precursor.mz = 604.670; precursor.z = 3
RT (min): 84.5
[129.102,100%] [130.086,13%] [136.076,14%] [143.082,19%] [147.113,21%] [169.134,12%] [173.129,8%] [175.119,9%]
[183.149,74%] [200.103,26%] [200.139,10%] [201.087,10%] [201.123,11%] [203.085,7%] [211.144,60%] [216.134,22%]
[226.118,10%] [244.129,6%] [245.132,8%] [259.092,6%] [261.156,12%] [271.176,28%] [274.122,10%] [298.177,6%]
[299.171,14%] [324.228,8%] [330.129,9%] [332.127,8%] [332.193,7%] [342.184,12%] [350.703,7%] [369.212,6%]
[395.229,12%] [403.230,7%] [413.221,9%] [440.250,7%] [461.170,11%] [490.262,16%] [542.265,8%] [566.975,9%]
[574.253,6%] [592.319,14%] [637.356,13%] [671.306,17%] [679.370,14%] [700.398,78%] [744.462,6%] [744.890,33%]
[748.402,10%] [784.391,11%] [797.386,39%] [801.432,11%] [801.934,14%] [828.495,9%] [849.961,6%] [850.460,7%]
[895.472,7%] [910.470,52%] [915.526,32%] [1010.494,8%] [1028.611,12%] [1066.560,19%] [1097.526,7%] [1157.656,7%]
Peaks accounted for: 147.113 y1 | 261.156 y2 | 332.193 y3 | 403.230 y4 | 490.262 y5 | 700.398 y7 | 350.703 y7 2+ | 828.495 y8 | 915.526 y9 | 1028.611 y10 | 1157.656 y11 | 679.370 y13 2+ | 744.890 y14 2+ | 801.432 y15 2+ | 849.961 y16 2+ | 566.975 y16 3+ | 211.144 b2 | 324.228 b3 | 784.391 b7 | 129.102 y1-H2O | 130.086 y1-NH3 | 244.129 y2-NH3 | 183.149 a2 | 143.082 int. AA | 173.129 int. IS-CO | 201.087 int. AE | 201.123 int. IS | 203.085 int. MA | 216.134 int. SK | 245.132 int. LM | 259.092 int. EE | 298.177 int. PLS | 330.129 int. AEE | 332.127 int. MAE | 342.184 int. PLM | 369.212 int. PLSA | 413.221 int. PLMA | 440.250 int. PLSAA | 461.170 int. MAEE | 542.265 int. PLMAE | 671.306 int. PLMAEE | 801.934 y15 2+ M+1 | 850.460 y16 2+ M+1
Top hit: LPLMAEEISKPLSAANK (confidence 99%)
PTMs: none | Elemental formula: C80H138N20O25S | Monoisotopic mass: 1810.9863 Da | Matched intensity: 70% | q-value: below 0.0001

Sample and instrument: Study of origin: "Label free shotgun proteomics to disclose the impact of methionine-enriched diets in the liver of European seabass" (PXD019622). Taxonomy: Dicentrarchus labrax. The sample: material: liver; time: 85 days of feeding. Enzyme used for proteolysis: trypsin. Measured on Q Exactive.